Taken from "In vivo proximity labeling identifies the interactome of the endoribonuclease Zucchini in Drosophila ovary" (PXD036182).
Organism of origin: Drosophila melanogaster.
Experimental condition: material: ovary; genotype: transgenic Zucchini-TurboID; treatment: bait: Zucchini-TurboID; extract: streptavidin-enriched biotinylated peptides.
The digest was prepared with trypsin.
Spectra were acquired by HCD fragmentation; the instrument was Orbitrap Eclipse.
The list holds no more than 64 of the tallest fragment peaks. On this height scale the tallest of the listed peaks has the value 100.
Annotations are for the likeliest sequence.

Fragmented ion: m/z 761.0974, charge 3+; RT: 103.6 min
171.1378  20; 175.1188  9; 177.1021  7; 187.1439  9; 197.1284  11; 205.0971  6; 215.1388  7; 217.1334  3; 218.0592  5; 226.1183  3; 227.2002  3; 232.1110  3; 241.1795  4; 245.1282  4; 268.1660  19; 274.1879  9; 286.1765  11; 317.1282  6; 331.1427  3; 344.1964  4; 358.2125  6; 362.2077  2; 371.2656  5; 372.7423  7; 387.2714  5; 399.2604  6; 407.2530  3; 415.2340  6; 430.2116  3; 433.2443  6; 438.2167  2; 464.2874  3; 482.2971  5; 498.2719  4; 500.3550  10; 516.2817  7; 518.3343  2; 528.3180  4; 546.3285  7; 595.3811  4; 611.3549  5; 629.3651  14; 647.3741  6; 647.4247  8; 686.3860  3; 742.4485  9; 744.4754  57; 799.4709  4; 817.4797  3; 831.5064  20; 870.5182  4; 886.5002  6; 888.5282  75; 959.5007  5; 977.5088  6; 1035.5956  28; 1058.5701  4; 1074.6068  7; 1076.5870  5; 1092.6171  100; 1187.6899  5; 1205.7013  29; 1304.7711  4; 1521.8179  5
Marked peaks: 175.1188 y1, 274.1879 y2, 387.2714 y3, 500.3550 y4, 647.4247 y5, 744.4754 y6, 372.7423 y6^2, 831.5064 y7, 888.5282 y8, 1035.5956 y9, 1092.6171 y10, 1205.7013 y11, 1304.7711 y12, 1521.8179 y14, 215.1388 b2, 286.1765 b3, 399.2604 b4, 546.3285 b5, 647.3741 b6, 817.4797 b8, 977.5088 b9, 1076.5870 b10, 407.2530 y7-H2O^2, 870.5182 y8-H2O, 1074.6068 y10-H2O, 1187.6899 y11-H2O, 197.1284 b2-H2O, 268.1660 b3-H2O, 528.3180 b5-H2O, 629.3651 b6-H2O, 742.4485 b7-H2O, 799.4709 b8-H2O, 959.5007 b9-H2O, 1058.5701 b10-H2O, 187.1439 a2, 371.2656 a4, 518.3343 a5, 177.1021 internal GF-CO, 205.0971 internal GF, 217.1334 internal PF-CO, 218.0592 internal GC(cam), 245.1282 internal PF, 317.1282 internal GC(cam)V, 331.1427 internal IGC(cam), 344.1964 internal LFT-H2O, 358.2125 internal PFL, 362.2077 internal LFT, 430.2116 internal IGC(cam)V, 433.2443 internal TALF
Candidate: ITALFTIGC(cam)VLGFGSPFLIVR 99%
PTMs: carbamidomethylation on C9; Chemical formula: C109H173N25O26S; Precursor error: -0.0 ppm; Matched intensity: 88%; Measured neutral mass: 2280.270 Da